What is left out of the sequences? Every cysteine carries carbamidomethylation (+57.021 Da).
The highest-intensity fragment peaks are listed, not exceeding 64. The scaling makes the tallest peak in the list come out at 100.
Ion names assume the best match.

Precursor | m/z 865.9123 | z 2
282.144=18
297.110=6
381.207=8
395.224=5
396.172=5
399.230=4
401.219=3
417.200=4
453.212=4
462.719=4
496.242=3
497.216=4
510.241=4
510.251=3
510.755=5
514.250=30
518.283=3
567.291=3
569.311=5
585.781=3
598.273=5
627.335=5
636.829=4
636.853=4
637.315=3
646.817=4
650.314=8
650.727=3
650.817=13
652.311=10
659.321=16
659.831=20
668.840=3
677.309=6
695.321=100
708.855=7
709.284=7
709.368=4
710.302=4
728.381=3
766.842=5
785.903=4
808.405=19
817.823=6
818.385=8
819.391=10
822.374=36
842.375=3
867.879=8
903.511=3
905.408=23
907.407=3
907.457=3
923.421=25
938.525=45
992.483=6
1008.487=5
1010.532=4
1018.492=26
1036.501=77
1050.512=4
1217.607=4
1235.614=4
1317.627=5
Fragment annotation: 297.110 -> y2 +DY, 396.172 -> y3 +V, 497.216 -> y4 +T, 598.273 -> y5 +T, 695.321 -> y6 +P, 808.405 -> y7 +L, 709.284 -> b6, 822.374 -> b7 +I, 923.421 -> b8 +T, 1036.501 -> b9 +L, 567.291 -> b10^2 +P, 677.309 -> y6-H2O, 905.408 -> b8-H2O, 453.212 -> b8-H2O^2, 938.525 -> b9-H3PO4, 1018.492 -> b9-H2O, 510.241 -> b9-NH3^2, 1317.627 -> b12-H2O, 659.321 -> b12-H2O^2, 659.831 -> b12-NH3^2, 708.855 -> b13-H2O^2, 417.200 -> internal TTVD, 514.250 -> internal PTTVD
Candidate: KLS[Phospho]GDQITLPTTVDY 0.99
PTMs: phosphorylation on S3
Bond coverage: 8 of 14
Taxon: Homo sapiens
Neutral mass: 1729.810 Da
Stretches of unproven order: K1-Q6, D14-Y15

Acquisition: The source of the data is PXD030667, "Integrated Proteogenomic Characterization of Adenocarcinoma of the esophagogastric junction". Taxonomy: Homo sapiens. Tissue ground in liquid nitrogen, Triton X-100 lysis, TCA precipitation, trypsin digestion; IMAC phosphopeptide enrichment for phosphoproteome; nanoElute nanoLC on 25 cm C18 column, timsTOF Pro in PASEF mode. For digestion, trypsin was used.